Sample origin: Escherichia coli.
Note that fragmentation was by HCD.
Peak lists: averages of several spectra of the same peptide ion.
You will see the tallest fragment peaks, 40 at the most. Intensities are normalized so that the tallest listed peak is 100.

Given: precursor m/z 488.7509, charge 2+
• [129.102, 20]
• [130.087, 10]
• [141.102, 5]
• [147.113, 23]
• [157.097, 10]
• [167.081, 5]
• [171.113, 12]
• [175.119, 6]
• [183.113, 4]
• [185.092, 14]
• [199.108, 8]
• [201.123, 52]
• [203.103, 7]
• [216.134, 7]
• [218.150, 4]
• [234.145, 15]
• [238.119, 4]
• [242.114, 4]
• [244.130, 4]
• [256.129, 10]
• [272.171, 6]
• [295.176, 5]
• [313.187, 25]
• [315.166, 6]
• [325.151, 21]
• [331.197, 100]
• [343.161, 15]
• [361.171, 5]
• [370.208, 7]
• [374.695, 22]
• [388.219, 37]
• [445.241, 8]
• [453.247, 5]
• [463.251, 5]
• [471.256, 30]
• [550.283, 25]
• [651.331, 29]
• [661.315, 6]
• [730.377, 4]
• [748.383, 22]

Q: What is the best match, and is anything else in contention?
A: DLPTSGSTAK
How sure: near certain

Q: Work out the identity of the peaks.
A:
  147.113 y1
  218.150 y2
  463.251 y5
  550.283 y6
  651.331 y7
  748.383 y8
  374.695 y8++
  129.102 y1-H2O
  130.087 y1-NH3
  388.219 y4-H2O
  445.241 y5-H2O
  730.377 y8-H2O
  201.123 a2
  343.161 internal-PTSG

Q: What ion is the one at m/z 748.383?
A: The ion observed at m/z 748.383 is y8. It represents the last 8 residues (PTSGSTAK), charge 1+.

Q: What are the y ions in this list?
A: y1, y2, y5, y6, y7 and y8.